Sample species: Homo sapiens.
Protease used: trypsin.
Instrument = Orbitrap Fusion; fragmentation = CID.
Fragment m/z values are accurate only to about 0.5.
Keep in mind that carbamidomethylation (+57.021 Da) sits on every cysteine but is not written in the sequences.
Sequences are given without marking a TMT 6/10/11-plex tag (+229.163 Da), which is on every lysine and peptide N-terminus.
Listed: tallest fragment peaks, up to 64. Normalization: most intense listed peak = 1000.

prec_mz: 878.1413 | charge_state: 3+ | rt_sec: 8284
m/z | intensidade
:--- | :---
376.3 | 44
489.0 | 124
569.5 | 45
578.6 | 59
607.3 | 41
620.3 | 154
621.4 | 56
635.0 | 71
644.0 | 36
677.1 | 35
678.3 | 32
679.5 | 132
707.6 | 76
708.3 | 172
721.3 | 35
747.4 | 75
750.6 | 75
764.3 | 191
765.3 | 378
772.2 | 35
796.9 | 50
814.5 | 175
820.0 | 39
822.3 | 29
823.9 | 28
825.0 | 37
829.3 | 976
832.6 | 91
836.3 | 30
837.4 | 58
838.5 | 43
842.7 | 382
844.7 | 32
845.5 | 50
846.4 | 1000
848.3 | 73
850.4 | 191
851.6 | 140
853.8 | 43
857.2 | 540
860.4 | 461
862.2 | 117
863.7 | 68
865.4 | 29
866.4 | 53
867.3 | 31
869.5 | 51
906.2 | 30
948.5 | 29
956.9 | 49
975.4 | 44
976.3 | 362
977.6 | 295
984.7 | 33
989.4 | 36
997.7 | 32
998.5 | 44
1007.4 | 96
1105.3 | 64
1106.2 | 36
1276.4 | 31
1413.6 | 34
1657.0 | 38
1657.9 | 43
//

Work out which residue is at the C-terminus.
K (lysine).

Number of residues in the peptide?
Length: 21 residues.

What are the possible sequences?
VAHM(+15.99)VDSSTLAGLEPGTTPFK 99%

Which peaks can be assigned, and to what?
829.3  b14 2+
976.3  y7
764.3  b13 2+
708.3  b12 2+
620.3  y3
679.5  b11 2+
489.0  y7 2+
1007.4  b18 2+
621.4  y3 M+1
376.3  y1
1657.9  b14 M+1
1657.0  b14
644.0  b10 2+
906.2  b16 2+
822.3  y5

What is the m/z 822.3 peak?
You are looking at y5 at m/z 822.3, which corresponds to the last 5 residues (TTPFK), charge 1+.